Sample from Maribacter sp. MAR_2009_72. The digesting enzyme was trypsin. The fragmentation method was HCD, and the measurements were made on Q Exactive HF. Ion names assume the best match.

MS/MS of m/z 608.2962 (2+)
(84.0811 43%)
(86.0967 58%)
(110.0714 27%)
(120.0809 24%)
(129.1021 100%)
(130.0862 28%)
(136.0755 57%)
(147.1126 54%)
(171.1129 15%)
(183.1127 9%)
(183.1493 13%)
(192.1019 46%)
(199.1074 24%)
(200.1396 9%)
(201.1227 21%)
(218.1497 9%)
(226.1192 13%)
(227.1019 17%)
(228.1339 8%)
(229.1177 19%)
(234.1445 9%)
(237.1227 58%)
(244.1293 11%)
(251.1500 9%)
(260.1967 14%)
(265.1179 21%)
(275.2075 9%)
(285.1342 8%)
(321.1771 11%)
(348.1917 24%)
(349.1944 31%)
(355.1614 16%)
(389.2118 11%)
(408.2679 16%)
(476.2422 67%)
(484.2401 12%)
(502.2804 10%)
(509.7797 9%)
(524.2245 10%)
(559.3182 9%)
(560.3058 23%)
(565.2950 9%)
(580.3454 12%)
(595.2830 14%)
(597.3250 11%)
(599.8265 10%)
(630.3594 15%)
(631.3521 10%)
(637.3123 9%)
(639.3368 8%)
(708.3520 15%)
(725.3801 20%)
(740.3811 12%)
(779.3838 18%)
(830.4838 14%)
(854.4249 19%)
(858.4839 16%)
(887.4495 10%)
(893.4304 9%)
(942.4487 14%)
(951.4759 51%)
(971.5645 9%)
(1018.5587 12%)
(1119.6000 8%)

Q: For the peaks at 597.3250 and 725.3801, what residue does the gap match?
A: Gap 128.0551: glutamine (Q), residue mass 128.0586.

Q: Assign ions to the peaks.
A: y1+ +K (147.1126) | y2+ +S (234.1445) | y3+ +S (321.1771) | y4+ +Y (484.2401) | y5+ +L (597.3250) | y6+ +Q (725.3801) | y7+ +E (854.4249) | y8+ +P (951.4759) | y8++ (476.2422) | b2+ +YT (265.1179) | y1-H2O+ (129.1021) | y1-NH3+ (130.0862) | y6-NH3+ (708.3520) | a2+ (237.1227) | internal-PEQ (355.1614) | K-NH3 immonium (84.0811) | L/I immonium (86.0967) | Y immonium (136.0755)

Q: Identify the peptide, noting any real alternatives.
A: YTPEQLYSSK
Certainty: 0.99
Lower-ranked matches: none found
Looks chimeric with: LDVFTHHFAK, charge 2, m/z 607.82; its peaks: y2+ (218.1497) | b2+ (229.1177) | y4+ (502.2804) | y5+ (639.3368) | y6+ (740.3811) | y7+ (887.4495)